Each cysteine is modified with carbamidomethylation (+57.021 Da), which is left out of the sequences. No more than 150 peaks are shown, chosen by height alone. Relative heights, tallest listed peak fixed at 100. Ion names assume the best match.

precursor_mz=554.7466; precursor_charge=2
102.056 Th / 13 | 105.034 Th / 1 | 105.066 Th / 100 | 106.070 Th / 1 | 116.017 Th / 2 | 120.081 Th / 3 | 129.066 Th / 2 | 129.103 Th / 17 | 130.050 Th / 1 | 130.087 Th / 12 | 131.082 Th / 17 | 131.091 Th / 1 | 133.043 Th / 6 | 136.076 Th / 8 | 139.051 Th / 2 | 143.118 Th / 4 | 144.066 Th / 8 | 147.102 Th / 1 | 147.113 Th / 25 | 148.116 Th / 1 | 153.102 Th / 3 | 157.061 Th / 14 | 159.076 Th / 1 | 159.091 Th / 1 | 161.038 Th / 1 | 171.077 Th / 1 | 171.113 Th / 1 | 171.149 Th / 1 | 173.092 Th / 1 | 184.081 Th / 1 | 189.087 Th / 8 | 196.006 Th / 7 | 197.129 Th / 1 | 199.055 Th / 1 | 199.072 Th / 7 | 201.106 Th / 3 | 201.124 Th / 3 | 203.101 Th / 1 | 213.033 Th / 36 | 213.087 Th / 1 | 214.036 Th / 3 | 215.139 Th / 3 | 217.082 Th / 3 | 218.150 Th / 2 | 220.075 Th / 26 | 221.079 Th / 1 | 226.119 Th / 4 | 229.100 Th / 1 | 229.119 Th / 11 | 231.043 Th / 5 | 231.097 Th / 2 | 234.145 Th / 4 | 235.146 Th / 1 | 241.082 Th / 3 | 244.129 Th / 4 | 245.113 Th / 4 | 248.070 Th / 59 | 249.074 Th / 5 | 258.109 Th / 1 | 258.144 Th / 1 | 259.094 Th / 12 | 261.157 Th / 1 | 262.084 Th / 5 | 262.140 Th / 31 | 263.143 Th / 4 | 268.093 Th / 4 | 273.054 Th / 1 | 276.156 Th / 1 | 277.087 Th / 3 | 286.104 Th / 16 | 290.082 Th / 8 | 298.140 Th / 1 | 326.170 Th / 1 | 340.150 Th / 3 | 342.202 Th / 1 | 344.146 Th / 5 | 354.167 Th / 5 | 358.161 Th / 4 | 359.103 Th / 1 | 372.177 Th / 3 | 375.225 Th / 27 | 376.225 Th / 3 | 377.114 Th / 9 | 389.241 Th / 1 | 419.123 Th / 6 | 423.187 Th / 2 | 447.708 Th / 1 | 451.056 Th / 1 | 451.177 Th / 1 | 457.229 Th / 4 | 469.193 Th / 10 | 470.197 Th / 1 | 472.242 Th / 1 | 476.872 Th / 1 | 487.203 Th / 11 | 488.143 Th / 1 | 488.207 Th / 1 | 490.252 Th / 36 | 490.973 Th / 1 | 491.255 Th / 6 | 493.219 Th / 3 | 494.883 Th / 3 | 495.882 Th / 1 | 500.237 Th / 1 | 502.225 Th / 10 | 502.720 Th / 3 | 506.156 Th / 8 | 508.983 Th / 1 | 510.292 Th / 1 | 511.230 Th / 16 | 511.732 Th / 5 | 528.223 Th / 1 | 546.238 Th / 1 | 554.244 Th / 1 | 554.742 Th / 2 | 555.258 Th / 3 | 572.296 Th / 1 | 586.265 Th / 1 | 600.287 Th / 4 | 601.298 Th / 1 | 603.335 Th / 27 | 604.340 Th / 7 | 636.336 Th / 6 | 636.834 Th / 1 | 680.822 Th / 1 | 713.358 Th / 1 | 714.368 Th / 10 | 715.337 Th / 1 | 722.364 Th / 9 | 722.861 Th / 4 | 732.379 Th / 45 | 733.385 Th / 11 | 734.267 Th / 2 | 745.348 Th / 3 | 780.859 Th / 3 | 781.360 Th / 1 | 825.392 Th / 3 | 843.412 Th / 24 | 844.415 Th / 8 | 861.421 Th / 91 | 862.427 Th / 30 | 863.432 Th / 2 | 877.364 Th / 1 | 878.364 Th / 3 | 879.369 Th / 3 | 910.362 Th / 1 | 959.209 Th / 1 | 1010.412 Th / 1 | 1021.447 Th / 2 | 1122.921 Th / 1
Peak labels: 147.113 -> y1, 262.140 -> y2, 375.225 -> y3, 490.252 -> y4, 603.335 -> y5, 732.379 -> y6, 861.421 -> y7, 1021.447 -> y8, 511.230 -> y8^2, 248.070 -> b2, 377.114 -> b3, 506.156 -> b4, 734.267 -> b6, 129.103 -> y1-H2O, 130.087 -> y1-NH3, 244.129 -> y2-H2O, 245.113 -> y2-NH3, 472.242 -> y4-H2O, 714.368 -> y6-H2O, 843.412 -> y7-H2O, 502.225 -> y8-H2O^2, 502.720 -> y8-NH3^2, 359.103 -> b3-H2O, 488.143 -> b4-H2O, 220.075 -> a2, 546.238 -> prec-NH3^2, 554.742 -> prec^2, 201.124 -> internal ID-CO, 229.119 -> internal ID, 231.097 -> internal EE-CO, 241.082 -> internal EE-H2O, 259.094 -> internal EE, 262.084 -> internal CE-CO, 290.082 -> internal CE, 340.150 -> internal EID-H2O, 342.202 -> internal IDL, 344.146 -> internal DLD, 354.167 -> internal EEI-H2O, 358.161 -> internal EID, 372.177 -> internal EEI, 419.123 -> internal CEE, 457.229 -> internal IDLD, 487.203 -> internal EEID, 102.056 -> E immonium, 133.043 -> C(cam) immonium, 131.091 -> y1-NH3 13C, 148.116 -> y1 13C, 221.079 -> a2 13C, 249.074 -> b2 13C, 263.143 -> y2 13C, 376.225 -> y3 13C, 488.207 -> internal EEID 13C, 491.255 -> y4 13C, 511.732 -> y8^2 13C, 604.340 -> y5 13C, 733.385 -> y6 13C, 844.415 -> y7-H2O 13C, 862.427 -> y7 13C, 863.432 -> y7 13C2
What it could be:
1. SCEEIDLDK | 99%
Mods: only the fixed ones; Explained intensity: 64%; Bond coverage: 8 of 8; Taxon: Homo sapiens; Observed mass: 1107.479 Da; Order taken from the database: none

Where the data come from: This sample is of Homo sapiens origin. Sample conditions: material: colorectal tissue, microdissected cells (FFPE); clinical group: adenoma. Enzyme used for proteolysis: trypsin. Fragmentation = HCD.